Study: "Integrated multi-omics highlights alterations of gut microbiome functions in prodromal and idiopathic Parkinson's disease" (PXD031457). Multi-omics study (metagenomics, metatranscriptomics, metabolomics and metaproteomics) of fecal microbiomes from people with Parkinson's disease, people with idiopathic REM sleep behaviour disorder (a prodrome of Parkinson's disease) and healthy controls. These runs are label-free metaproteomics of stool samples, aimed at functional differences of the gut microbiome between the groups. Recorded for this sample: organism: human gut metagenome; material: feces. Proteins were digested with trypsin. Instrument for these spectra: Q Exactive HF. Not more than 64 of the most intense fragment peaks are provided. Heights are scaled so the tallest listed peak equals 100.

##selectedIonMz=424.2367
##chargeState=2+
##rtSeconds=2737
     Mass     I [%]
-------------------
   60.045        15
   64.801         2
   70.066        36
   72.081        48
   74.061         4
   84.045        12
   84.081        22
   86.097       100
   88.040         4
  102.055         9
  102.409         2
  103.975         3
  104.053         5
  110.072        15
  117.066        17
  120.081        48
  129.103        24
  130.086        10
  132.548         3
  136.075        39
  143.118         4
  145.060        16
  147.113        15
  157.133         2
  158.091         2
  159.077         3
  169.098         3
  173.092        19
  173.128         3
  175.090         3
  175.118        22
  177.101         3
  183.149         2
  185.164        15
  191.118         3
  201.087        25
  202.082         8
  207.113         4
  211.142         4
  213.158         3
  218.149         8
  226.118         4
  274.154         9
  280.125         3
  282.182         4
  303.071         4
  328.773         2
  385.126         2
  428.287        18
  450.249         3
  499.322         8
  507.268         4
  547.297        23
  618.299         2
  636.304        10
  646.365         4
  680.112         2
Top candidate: SGGFAPLAK (very strong, 99%)
Modified residues: none; Elemental formula: C39H62N10O11; Precursor error: -1.3 ppm; Bond coverage: 6 of 8; Neutral mass: 846.459 Da; Residues whose order the peaks leave open: S1-G2, P6-L7
Peak identities: {"a1": 60.045, "P immonium": 70.066, "K-NH3 immonium": 84.081, "L/I immonium": 86.097, "a2": 117.066, "F immonium": 120.081, "y1-H2O": 129.103, "y1-NH3": 130.086, "b2": 145.060, "y1": 147.113, "internal AP": 169.098, "internal PL-CO": 183.149, "b3": 202.082, "internal PL": 211.142, "y2": 218.149, "internal APL": 282.182, "y4": 428.287, "y5": 499.322}